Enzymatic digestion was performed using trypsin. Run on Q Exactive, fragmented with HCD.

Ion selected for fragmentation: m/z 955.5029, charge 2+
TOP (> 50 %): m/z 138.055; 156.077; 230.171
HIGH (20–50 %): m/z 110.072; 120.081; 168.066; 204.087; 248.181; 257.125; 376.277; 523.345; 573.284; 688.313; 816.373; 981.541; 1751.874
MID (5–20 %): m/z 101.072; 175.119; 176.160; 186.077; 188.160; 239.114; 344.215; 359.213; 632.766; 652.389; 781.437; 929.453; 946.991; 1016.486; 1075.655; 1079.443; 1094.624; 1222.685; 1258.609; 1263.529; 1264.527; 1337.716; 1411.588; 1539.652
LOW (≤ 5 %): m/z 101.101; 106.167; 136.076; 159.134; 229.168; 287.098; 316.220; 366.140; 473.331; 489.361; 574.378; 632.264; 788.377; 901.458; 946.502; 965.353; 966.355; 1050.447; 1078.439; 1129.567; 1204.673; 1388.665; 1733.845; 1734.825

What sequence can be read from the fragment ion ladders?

At charge 2+, a precursor m/z of 955.5029 gives a neutral mass of 1908.991 Da.

y-ion ladder, read starting at the C-terminus, from H2O plus a proton (19.018):
y1 376.277: +357.259 = K(+229.16)
y2 523.345: +147.068 = F
y3 652.389: +129.044 = E
y4 781.437: +129.048 = E
y6 981.541: +200.104 = a gap (could be L/I + S, or T + V, in either order)
y7 1094.624: +113.083 = L/I
y8 1222.685: +128.061 = Q
y9 1337.716: +115.031 = D
The whole peptide (MH+) lies 572.28 above the last y ion, matching a gap that this step does not resolve

The b-ion series, read from the N-terminus, with a start of 1.007 (one proton):
b1 344.215: +343.208 = N with the terminal +229.16
b3 573.284: +229.069 = a gap (could be D + N, in either order)
b4 688.313: +115.029 = D
b5 816.373: +128.060 = Q
b6 929.453: +113.080 = L/I
b7 1016.486: +87.033 = S
b8 1129.567: +113.081 = L/I
b9 1258.609: +129.042 = E
Final b -> MH+ less water: 633.38 = a gap that this step does not resolve

From these steps alone: (+229.16)-N[229.069]DQLSLEEFK(+229.16). Mass does not tell L from I, so L stands for either.

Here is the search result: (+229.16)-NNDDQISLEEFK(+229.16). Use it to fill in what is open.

The gap of 229.069 is ND, calculated 229.070.
Calculated mass 1908.983 Da; observed 1908.991 Da.

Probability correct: 0.99
Peak labels: 376.277 y1 | 523.345 y2 | 652.389 y3 | 781.437 y4 | 981.541 y6 | 1094.624 y7 | 1222.685 y8 | 1337.716 y9 | 344.215 b1 | 573.284 b3 | 688.313 b4 | 816.373 b5 | 929.453 b6 | 1016.486 b7 | 1129.567 b8 | 1258.609 b9 | 1204.673 y8-H2O | 316.220 a1 | 788.377 a5 | 901.458 a6 | 946.502 p-H2O++ | 946.991 p-NH3++ | 101.072 immonium Q | 120.081 immonium F | 230.171 whole tag